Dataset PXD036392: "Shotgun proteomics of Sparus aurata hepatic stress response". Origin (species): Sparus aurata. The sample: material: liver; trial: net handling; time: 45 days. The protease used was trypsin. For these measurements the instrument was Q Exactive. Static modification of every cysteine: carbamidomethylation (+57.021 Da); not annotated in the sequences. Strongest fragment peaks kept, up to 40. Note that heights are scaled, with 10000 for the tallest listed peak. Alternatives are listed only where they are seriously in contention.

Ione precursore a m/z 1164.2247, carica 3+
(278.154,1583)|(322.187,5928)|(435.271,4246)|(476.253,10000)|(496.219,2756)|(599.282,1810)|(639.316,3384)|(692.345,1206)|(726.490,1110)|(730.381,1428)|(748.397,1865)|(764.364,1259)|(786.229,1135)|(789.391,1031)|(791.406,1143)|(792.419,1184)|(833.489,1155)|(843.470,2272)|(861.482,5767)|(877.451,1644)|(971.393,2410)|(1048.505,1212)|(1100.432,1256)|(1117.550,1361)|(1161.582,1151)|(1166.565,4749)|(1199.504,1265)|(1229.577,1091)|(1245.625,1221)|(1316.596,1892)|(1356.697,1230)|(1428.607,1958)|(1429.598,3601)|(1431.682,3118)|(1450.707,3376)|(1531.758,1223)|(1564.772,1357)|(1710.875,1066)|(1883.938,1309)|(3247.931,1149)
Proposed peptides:
1) ALHIPDTLPPWDLCSDEVGEQYTTLYPTMK [fairly confident, 90%]
Molecular formula: C157H236N36O50S2
Bond coverage: 11 of 29
Protein match: Carboxypeptidase (si:ch211-122f10.4, A0A671UEE7)
Protein positions: 338-367
Organism: Sparus aurata
Order not fixed by the main ion series: A1-H3, P5-T7, P9-D12, L13-V18, G19-E20, Y22-L25, P27-T28, M29-K30
Annotation: 278.154 y2 +MK, 476.253 y4 +PT, 639.316 y5 +Y, 1117.550 y9, 1245.625 y10 +Q, 1431.682 y12 +GE, 322.187 b3 +ALH, 435.271 b4 +I, 748.397 b7 +PDT, 861.482 b8 +L, 1356.697 b12, 730.381 b7-H2O, 843.470 b8-H2O, 833.489 a8, 496.219 internal PPWD
Further peaks fit a co-eluting peptide: SPPYTAFLGNLPYDVSEESIK (2+), giving 692.345 y6, 764.364 b7, 1048.505 b10, 1450.707 y13